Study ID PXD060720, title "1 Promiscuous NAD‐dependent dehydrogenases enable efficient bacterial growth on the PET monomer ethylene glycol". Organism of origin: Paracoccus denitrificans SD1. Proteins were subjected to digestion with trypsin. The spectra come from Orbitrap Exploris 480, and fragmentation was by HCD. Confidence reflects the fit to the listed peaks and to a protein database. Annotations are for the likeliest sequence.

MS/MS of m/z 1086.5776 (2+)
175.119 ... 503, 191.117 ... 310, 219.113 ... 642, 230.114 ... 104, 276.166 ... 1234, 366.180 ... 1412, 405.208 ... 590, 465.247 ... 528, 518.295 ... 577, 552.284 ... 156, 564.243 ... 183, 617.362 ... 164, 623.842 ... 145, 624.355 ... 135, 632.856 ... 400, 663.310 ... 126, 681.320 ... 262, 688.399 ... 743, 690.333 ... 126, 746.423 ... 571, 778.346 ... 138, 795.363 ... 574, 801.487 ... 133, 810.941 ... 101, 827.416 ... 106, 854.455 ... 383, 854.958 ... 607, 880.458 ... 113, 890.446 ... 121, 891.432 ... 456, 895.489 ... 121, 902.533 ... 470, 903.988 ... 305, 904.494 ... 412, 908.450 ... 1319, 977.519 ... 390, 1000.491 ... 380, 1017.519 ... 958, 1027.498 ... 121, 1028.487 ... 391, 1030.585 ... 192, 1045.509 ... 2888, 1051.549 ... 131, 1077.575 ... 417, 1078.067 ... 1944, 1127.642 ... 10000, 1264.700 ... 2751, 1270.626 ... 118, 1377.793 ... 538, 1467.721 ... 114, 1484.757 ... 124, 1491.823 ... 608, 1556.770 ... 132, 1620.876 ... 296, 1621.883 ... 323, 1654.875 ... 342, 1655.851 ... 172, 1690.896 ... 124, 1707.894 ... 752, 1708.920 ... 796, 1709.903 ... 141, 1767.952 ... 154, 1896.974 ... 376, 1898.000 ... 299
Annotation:
  175.12 y1 +R
  276.17 y2 +T
  405.21 y3 +E
  518.30 y4 +I
  617.36 y5 +V
  688.40 y6 +A
  801.49 y7 +I
  902.53 y8 +T
  1030.59 y9 +Q
  1127.64 y10 +P
  1264.70 y11 +H
  632.86 y11(2+)
  1377.79 y12 +L
  1491.82 y13 +N
  746.42 y13(2+)
  1620.88 y14 +E
  810.94 y14(2+)
  1707.89 y15 +S
  854.46 y15(2+)
  903.99 y16(2+) +V
  977.52 y17(2+) +F
  219.11 b2 +AF
  366.18 b3 +F
  465.25 b4 +V
  552.28 b5 +S
  681.32 b6 +E
  795.36 b7 +N
  908.45 b8 +L
  1045.51 b9 +H
  1270.63 b11 +PQ
  1484.76 b13 +TI
  1654.88 b15 +AV
  1767.95 b16 +I
  1896.97 b17 +E
  623.84 y11-H2O(2+)
  1690.90 y15-NH3
  895.49 y16-NH3(2+)
  663.31 b6-H2O
  778.35 b7-NH3
  890.45 b8-H2O
  891.43 b8-NH3
  1027.50 b9-H2O
  1028.49 b9-NH3
  1467.72 b13-NH3
  191.12 a2
  880.46 a8
  1017.52 a9
  1077.58 parent-H2O(2+)
  1078.07 parent-NH3(2+)
  230.11 int(QT)
  854.96 y15(2+) M+1
  904.49 y16(2+) M+1
  1621.88 y14 M+1
Assignment: AFFVSENLHPQTIAVIETR
Posterior probability: 99%
PTMs: none
Chemical formula: C99H154N26O29
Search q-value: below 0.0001
Protein: Glycine dehydrogenase (decarboxylating) (gcvP, A1B4J2)
Position in protein: 171-189
Organism: Paracoccus denitrificans